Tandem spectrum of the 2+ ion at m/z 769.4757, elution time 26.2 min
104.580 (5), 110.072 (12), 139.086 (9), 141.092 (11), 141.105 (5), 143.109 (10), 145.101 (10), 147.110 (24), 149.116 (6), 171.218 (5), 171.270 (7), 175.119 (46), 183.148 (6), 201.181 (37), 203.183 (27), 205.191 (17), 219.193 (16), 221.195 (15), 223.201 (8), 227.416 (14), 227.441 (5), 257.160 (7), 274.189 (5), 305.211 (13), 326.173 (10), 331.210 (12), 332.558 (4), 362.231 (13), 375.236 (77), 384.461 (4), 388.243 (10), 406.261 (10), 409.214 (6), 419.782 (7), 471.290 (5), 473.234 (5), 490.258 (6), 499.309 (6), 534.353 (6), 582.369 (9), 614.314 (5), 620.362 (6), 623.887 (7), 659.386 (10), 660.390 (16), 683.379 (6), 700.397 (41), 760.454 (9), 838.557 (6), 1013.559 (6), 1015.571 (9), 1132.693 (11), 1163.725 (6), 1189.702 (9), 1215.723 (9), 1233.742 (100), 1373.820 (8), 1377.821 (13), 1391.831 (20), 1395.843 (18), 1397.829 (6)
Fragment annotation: y3 = 375.24; y1 = 175.12; y6 = 700.40; intact tag = 305.21; y7 = 1132.69; b1 = 406.26; int PLN[Deamidated] = 326.17; b5 2+ = 582.37; b6-H2O 2+ = 623.89; y2-NH3 = 257.16; y4 = 490.26; b2 = 838.56; y6-NH3 = 683.38; b5 = 1163.73; y4-NH3 = 473.23; y2 = 274.19
Best candidate: [iTRAQ8plex]-TK[iTRAQ8plex]PLN[Deamidated]TVR, high
Monoisotopic mass: 1536.9449 Da | Intensity explained: 32% | Order not shown by the fragments: P3-L4

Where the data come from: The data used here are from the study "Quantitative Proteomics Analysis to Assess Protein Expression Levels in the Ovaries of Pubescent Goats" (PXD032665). Organism of origin: Capra hircus. Experimental condition: strain: Anhui white goat; material: ovary; itraq mix: prepubertal and pubertal ovaries. Proteins were proteolysed with trypsin. Acquisition instrument: Q Exactive HF.